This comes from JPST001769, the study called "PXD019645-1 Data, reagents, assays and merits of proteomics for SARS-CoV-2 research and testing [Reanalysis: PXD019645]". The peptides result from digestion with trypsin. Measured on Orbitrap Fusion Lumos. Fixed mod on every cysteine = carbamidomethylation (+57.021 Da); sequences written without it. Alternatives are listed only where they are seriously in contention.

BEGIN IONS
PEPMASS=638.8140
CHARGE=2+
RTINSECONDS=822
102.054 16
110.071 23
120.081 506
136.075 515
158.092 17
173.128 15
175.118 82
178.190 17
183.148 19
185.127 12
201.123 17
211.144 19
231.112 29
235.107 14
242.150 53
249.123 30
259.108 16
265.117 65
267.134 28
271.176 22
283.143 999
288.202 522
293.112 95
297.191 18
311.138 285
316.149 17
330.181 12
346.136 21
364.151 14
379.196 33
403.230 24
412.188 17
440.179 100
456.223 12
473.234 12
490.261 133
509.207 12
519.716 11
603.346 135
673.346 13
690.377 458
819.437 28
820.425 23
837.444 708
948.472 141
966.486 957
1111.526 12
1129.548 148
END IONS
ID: FYEFSLSDLR - 0.99
Molecular formula: C60H85N13O18
Theoretical neutral mass: 1275.6136 Da
Mass error: -0.1 ppm
Explained intensity: 95%
Cleavages seen: 9 of 9
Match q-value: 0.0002
Measured neutral mass: 1275.613 Da
Order taken from the database: none
Assignments: 283.143 a2, 966.486 y8, 837.444 y7, 288.202 y2, 136.075 imm Y, 120.081 imm F, 690.377 y6, 311.138 b2, 1129.548 y9, 948.472 y8-H2O, 603.346 y5, 490.261 y4, 440.179 b3, 293.112 internal YE, 175.118 y1, 265.117 internal YE-CO, 819.437 y7-H2O, 403.230 y3, 820.425 y7-NH3, 271.176 y2-NH3, 346.136 internal EFS-H2O, 316.149 internal LSD, 412.188 a3, 158.092 y1-NH3, 201.123 internal SL, 102.054 imm E, 173.128 internal SL-CO, 235.107 internal FS, 364.151 internal EFS, 673.346 y6-NH3, 473.234 y4-NH3